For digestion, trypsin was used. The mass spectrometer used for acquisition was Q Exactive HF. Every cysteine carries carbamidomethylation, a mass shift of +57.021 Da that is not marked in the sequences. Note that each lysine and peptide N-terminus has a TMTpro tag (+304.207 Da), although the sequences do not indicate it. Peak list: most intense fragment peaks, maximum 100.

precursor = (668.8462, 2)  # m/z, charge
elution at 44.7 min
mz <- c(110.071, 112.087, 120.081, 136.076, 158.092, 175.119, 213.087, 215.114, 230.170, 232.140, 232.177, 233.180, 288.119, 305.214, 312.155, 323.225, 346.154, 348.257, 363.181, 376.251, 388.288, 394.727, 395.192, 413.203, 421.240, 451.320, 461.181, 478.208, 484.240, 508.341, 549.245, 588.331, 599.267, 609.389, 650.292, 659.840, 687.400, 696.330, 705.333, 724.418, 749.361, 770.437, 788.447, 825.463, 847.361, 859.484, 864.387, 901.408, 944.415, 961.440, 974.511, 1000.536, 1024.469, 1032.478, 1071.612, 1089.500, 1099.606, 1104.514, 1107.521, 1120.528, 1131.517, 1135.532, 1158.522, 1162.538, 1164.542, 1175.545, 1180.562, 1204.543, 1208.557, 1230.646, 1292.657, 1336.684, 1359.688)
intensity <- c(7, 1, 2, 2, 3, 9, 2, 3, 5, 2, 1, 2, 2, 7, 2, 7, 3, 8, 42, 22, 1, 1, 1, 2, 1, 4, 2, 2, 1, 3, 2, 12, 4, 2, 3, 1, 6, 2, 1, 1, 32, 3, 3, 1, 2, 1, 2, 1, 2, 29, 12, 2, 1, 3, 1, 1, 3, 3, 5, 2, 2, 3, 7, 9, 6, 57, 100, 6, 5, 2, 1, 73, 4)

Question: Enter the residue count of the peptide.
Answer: Residues: 10.

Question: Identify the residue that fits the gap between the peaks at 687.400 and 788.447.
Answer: That is a gap of 101.047, so it matches threonine (T) (residue mass 101.048).

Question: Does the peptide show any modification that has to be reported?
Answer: Negative.

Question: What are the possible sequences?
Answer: APDVTADMGR (0.99)

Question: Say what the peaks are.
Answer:
175.119 → y1
232.140 → y2
363.181 → y3
478.208 → y4
549.245 → y5
650.292 → y6
749.361 → y7
864.387 → y8
961.440 → y9
376.251 → b1
588.331 → b3
687.400 → b4
788.447 → b5
859.484 → b6
974.511 → b7
158.092 → y1-NH3
215.114 → y2-NH3
346.154 → y3-NH3
461.181 → y4-NH3
847.361 → y8-NH3
944.415 → y9-NH3
770.437 → b5-H2O
348.257 → a1
659.840 → prec-H2O(2+)
1336.684 → prec
288.119 → int. TAD
312.155 → int. PDV
413.203 → int. PDVT
484.240 → int. PDVTA
599.267 → int. PDVTAD
112.087 → imm R-NH3
305.214 → cleaved tag

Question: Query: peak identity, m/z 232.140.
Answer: It is y2 at m/z 232.140: the last 2 residues (GR), charge 1+.